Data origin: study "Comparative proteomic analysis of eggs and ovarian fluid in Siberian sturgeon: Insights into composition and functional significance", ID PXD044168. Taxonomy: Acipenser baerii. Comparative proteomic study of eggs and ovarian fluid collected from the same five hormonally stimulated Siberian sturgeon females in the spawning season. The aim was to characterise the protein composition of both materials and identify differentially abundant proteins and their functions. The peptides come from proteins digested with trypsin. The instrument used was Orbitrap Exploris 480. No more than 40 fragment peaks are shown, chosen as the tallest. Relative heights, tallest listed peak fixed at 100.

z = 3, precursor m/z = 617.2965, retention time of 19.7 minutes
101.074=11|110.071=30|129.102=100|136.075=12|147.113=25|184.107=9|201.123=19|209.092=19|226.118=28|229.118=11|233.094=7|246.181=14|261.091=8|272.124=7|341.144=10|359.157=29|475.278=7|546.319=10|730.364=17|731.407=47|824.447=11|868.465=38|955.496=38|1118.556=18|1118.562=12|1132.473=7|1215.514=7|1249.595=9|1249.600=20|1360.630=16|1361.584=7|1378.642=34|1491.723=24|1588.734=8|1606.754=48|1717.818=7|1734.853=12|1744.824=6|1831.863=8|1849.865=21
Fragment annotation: 147.113 y1 +K, 246.181 y2 +V, 546.319 y5 +ATQ, 731.407 y7 +GQ, 868.465 y8 +H, 955.496 y9 +S, 1118.556 y10 +Y, 1249.600 y11 +M, 1378.642 y12 +E, 1491.723 y13 +I, 1606.754 y14 +D, 1734.853 y15 +K, 359.157 b3 +DKD, 129.102 y1-H2O, 1360.630 y12-H2O, 1588.734 y14-H2O, 1717.818 y15-NH3, 226.118 b2-H2O, 341.144 b3-H2O, 1849.865 parent, 201.123 internal DI-CO, 229.118 internal DI, 233.094 internal EM-CO, 261.091 internal EM, 110.071 immonium H, 136.075 immonium Y
ID: DKDIEMYSHGQATQVK, probability 99%
Modified residues: none
Molecular formula: C78H124N22O28S
Share of listed intensity explained: 82%
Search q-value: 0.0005
Precursor neutral mass: 1848.868 Da
Residues whose order the peaks leave open: G10-Q11, A12-Q14